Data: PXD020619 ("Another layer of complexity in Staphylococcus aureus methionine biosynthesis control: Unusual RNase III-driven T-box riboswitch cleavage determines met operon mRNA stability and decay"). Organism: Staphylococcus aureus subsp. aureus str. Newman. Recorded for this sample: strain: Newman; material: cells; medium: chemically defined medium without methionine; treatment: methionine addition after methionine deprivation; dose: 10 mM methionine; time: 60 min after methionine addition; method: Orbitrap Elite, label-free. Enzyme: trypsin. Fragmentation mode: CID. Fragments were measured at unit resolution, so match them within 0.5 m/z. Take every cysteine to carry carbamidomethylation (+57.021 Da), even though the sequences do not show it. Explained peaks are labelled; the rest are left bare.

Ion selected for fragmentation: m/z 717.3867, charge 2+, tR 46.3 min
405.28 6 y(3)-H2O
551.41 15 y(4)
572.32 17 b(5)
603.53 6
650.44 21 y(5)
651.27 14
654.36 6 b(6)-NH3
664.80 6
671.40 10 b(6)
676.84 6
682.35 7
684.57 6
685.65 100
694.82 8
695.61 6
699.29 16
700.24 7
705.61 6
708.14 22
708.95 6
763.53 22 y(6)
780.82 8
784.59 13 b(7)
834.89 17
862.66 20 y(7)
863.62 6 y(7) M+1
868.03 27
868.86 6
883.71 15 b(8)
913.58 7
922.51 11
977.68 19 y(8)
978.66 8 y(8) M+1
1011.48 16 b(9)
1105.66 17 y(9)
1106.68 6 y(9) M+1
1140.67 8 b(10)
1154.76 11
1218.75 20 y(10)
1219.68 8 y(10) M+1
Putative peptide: SKLQDVIVQEM(ox)K
Est. probability: 99%
Also possible: -
Modifications: oxidation on M11
Formula: C61H108N16O21S
Cleavages seen: 9 of 11
Source protein: NH(3)-dependent NAD(+) synthetase (nadE, A6QIE0)
Position in protein: 2-13
Protein's organism: Staphylococcus aureus
Observed mass: 1432.759 Da
Stretches of unproven order: S1-K2, M11-K12